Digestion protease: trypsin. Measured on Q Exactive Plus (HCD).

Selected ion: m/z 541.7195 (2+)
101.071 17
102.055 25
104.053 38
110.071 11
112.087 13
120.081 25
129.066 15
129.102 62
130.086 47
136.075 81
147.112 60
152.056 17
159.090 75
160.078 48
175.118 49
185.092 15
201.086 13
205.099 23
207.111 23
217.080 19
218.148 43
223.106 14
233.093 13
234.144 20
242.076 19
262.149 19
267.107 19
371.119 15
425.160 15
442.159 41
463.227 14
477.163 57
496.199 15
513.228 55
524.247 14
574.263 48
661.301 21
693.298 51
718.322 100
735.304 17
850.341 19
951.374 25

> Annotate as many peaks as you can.
y1+ = 147.11, y2+ = 218.15, y7+ = 735.30, y8+ = 850.34, y9+ = 951.37, b2+ = 233.09, b4+ = 477.16, y1-H2O+ = 129.10, y1-NH3+ = 130.09, a2+ = 205.10, Imm-E = 102.06, Imm-M = 104.05

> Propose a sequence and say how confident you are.
MTDESGEDAK - 0.99

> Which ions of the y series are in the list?
y1, y2, y7, y8 and y9.

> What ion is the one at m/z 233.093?
Assignment for m/z 233.093: b2+, i.e. the first 2 residues (MT), charge 1+.